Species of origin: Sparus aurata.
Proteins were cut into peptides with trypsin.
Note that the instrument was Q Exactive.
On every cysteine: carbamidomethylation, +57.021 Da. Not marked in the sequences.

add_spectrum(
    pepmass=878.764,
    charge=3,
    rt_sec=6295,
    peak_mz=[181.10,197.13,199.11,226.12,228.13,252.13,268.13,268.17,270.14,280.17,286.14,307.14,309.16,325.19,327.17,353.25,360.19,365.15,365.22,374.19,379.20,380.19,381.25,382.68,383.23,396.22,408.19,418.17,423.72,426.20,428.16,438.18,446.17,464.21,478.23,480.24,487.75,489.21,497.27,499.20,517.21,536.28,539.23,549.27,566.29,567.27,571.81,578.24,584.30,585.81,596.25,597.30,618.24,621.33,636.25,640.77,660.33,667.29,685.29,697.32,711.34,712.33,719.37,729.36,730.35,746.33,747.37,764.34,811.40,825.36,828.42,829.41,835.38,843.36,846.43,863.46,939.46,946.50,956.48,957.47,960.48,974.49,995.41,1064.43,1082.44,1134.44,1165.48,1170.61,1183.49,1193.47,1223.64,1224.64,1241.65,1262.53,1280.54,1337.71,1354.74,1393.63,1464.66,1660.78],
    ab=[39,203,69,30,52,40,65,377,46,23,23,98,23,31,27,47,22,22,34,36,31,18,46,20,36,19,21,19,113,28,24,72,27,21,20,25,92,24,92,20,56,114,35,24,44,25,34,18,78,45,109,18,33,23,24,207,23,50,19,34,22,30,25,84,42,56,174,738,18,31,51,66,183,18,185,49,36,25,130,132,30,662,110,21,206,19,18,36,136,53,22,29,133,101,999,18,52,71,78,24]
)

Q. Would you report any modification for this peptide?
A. Modifications to report: none.

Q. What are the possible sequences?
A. PATLNSYVQPVALPTSCAPAGTMCK
Probability correct: 0.99

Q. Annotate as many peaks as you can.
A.
| m/z | ion |
|---|---|
| 181.10 | PT-18 internal |
| 197.13 | PV internal |
| 199.11 | PT internal |
| 226.12 | QP internal |
| 228.13 | LN internal |
| 252.13 | b3-18 |
| 268.13 | PTS-18 internal |
| 268.17 | PVA internal |
| 270.14 | b3 |
| 286.14 | PTS internal |
| 307.14 | y2 |
| 325.19 | VQP internal |
| 327.17 | PAGT internal |
| 365.15 | NSY internal |
| 365.22 | b4-18 |
| 381.25 | PVAL internal |
| 382.68 | y7(2+) |
| 383.23 | b4 |
| 396.22 | QPVA internal |
| 438.18 | y3 |
| 446.17 | PTSC internal |
| 464.21 | NSYV internal |
| 478.23 | LNSY internal |
| 480.24 | b5-17 |
| 497.27 | b5 |
| 517.21 | PTSCA internal |
| 539.23 | y4 |
| 566.29 | b6-18 |
| 567.27 | b6-17 |
| 578.24 | y5-18 |
| 584.30 | b6 |
| 596.25 | y5 |
| 618.24 | PAGTMC internal |
| 640.77 | y12(2+) |
| 667.29 | y6 |
| 697.32 | y13(2+) |
| 719.37 | a7 |
| 729.36 | b7-18 |
| 730.35 | b7-17 |
| 746.33 | y7-18 |
| 747.37 | b7 |
| 764.34 | y7 |
| 828.42 | b8-18 |
| 829.41 | b8-17 |
| 835.38 | y8 |
| 846.43 | b8 |
| 946.50 | a9 |
| 956.48 | b9-18 |
| 957.47 | b9-17 |
| 974.49 | b9 |
| 995.41 | y9 |
| 1064.43 | y10-18 |
| 1082.44 | y10 |
| 1165.48 | y11-18 |
| 1170.61 | b11 |
| 1183.49 | y11 |
| 1223.64 | b12-18 |
| 1241.65 | b12 |
| 1262.53 | y12-18 |
| 1280.54 | y12 |
| 1337.71 | b13-17 |
| 1354.74 | b13 |
| 1393.63 | y13 |
| 1464.66 | y14 |
| 1660.78 | y16 |

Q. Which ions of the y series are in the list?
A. y2, y3, y4, y5, y6, y7, y8, y9, y10, y11, y12, y13, y14 and y16.

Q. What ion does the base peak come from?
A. At m/z 1280.54: y12, corresponding to the last 12 residues (PTSCAPAGTMCK), charge 1+.